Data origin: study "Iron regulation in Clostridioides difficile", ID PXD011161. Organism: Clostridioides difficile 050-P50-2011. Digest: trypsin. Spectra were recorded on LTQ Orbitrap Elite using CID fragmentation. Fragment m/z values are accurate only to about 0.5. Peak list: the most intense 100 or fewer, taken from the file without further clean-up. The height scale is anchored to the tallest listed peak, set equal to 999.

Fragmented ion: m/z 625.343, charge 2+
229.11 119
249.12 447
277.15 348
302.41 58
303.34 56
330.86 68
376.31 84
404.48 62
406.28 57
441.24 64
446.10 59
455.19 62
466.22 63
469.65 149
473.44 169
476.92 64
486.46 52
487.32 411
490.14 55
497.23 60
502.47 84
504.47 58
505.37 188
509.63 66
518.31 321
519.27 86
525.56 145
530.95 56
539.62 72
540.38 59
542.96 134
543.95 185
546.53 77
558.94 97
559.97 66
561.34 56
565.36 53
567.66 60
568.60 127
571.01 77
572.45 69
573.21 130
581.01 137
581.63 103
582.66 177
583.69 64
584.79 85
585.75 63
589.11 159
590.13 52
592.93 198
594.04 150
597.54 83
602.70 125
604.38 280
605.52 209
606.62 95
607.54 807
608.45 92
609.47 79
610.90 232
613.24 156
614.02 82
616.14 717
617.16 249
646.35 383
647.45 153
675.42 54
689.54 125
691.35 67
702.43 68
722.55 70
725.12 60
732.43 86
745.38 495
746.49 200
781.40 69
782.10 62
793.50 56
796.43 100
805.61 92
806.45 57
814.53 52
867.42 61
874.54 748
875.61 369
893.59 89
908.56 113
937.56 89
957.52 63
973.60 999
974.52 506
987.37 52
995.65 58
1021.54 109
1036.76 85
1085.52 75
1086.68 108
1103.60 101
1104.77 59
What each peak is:
ion	m/z
y_5	518.31
y_6	646.35
y_7	745.38
y_8	874.54
y_9	973.60
y_10	1086.68
y_10(2+)	543.95
b_2	277.15
b_3	376.31
b_4	505.37
b_5	604.38
b_6	732.43
b_10	1103.60
b_10-18	1085.52
a_2	249.12
b_4-18 or y_9(2+)	487.32
precursor-18(2+)	616.14
y_5 M+1	519.27
y_6 M+1	647.45
y_7 M+1	746.49
y_8 M+1	875.61
y_9 M+1	974.52
b_10 M+1	1104.77
What it could be:
- YLVEVQNTGVK: secure, 99%
Molecular formula: C56H92N14O18
Calculated mass: 1248.6714 Da
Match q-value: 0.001
Order not shown by the fragments: N7-V10